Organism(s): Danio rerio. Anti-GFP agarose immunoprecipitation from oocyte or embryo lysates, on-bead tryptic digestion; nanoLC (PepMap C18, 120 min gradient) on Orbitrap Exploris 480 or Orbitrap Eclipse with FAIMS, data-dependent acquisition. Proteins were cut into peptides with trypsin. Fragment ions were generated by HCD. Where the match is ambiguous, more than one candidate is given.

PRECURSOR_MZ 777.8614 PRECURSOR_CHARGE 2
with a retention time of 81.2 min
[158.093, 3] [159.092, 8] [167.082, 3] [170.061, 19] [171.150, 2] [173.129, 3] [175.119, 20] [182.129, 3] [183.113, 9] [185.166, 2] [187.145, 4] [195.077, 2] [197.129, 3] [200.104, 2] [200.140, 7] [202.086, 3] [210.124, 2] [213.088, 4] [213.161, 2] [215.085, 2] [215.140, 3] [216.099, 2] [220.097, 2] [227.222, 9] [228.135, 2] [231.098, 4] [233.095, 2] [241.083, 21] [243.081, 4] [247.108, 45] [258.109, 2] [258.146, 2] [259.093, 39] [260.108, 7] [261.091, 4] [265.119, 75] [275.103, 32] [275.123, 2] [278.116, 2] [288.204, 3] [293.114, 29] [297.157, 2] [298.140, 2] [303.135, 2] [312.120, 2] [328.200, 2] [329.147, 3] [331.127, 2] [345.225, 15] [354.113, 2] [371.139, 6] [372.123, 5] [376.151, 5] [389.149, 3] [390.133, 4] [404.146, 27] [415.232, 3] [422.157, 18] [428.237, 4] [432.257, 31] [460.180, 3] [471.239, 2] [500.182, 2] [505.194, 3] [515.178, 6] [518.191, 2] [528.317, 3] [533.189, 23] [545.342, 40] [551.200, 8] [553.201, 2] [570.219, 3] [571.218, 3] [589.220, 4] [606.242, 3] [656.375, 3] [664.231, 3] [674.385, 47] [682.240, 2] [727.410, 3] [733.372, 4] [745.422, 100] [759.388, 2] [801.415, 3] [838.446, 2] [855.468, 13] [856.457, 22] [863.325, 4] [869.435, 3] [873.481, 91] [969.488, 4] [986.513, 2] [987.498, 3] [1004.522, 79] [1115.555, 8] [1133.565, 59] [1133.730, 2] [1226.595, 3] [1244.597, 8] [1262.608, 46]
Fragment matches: 745.422 (y7) | 873.481 (y8) | 1004.522 (y9) | 265.119 (a2) | 1133.565 (y10) | 674.385 (y6) | 1262.608 (y11) | 545.342 (y5) | 259.093 (EE internal) | 275.103 (b2-H2O) | 432.257 (y4) | 293.114 (b2) | 404.146 (b3-H2O) | 533.189 (b4-H2O) | 856.457 (y8-NH3) | 241.083 (EE-H2O internal) | 175.119 (y1) | 422.157 (b3) | 345.225 (y3) | 855.468 (y8-H2O) | 1115.555 (y10-H2O) | 551.200 (b4) | 1244.597 (y11-H2O) | 260.108 (MQ internal) | 371.139 (EMQ-H2O internal) | 372.123 (EEM-H2O internal) | 428.237 (y8-H2O++) | 390.133 (EEM internal) | 231.098 (EE-CO internal) | 243.081 (EM-H2O internal) | 863.325 (b7-H2O) | 261.091 (EM internal) | 727.410 (y7-H2O) | 415.232 (y4-NH3) | 664.231 (b5-H2O) | 656.375 (y6-H2O) | 389.149 (EMQ internal) | 158.093 (y1-NH3) | 288.204 (y2) | 987.498 (y9-NH3) | 329.147 (QAE internal) | 528.317 (y5-NH3) | 328.200 (y3-NH3) | 682.240 (b5) | 553.201 (YEEM internal) | 258.146 (LSG internal) | 518.191 (EEMQ internal) | 986.513 (y9-H2O) | 233.095 (EM-CO internal) | 200.104 (QA internal)
Peptide candidates:
- EYEEMQAELSGLR: 99%
Mods: none; Calculated monoisotopic mass: 1553.7032 Da; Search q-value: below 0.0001; From protein: Sarcolemma associated protein b isoform X1 (slmapb, A0A8M2B8Z6); Protein positions: 305-317; Residues the ladder does not order: E1-Y2